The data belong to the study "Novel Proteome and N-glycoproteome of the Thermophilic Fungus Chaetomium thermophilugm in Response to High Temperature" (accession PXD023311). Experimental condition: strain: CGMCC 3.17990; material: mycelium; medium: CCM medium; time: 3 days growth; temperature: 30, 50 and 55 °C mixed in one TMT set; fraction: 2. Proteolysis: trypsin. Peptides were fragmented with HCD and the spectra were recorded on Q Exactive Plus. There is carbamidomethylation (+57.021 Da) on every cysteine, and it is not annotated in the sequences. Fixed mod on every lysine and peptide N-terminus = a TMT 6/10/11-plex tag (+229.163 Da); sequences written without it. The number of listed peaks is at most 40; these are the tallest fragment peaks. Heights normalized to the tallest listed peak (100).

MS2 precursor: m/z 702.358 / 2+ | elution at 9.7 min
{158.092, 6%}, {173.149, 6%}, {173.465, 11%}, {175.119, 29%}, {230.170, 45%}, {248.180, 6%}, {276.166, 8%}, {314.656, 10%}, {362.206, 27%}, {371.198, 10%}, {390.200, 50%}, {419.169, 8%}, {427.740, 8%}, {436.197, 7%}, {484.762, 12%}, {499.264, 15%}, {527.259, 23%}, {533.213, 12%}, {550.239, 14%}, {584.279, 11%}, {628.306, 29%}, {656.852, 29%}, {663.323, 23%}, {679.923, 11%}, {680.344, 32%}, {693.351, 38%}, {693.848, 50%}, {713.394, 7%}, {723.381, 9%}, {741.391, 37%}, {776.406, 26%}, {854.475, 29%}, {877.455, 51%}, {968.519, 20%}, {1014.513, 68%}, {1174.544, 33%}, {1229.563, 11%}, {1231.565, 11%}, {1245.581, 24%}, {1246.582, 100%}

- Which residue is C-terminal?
  It is arginine (R).

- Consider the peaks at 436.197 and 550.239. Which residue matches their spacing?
  Observed difference: 114.042. Matching residue: asparagine (N). Residue mass: 114.043.

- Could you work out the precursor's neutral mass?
  In daltons, 1402.701, from (m/z − 1.00728) × 2.

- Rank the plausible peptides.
  CHTILNCTR (secure)

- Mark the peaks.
  158.092 y1-NH3, 175.119 y1, 230.170 intact tag, 276.166 y2, 362.206 a1, 371.198 b4^2, 390.200 b1, 419.169 y3-NH3, 427.740 b5^2, 436.197 y3, 484.762 b6^2, 499.264 a2, 527.259 b2, 533.213 y4-NH3, 550.239 y4, 628.306 b3, 663.323 y5, 693.351 prec-H2O^2, 693.848 prec-NH3^2, 713.394 a4, 723.381 b4-H2O, 741.391 b4, 776.406 y6, 854.475 b5, 877.455 y7, 968.519 b6, 1014.513 y8

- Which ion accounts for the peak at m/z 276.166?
  mz=276.166; ion=y2; description=the last 2 residues (TR), charge 1+

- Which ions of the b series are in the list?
  b1, b2, b3, b4, b5 and b6.

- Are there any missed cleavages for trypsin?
  No, none.

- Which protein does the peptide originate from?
  Succinate dehydrogenase [ubiquinone] iron-sulfur subunit, mitochondrial (CTHT_0054850, G0SBU7, Chaetomium thermophilum), residues 258 to 266.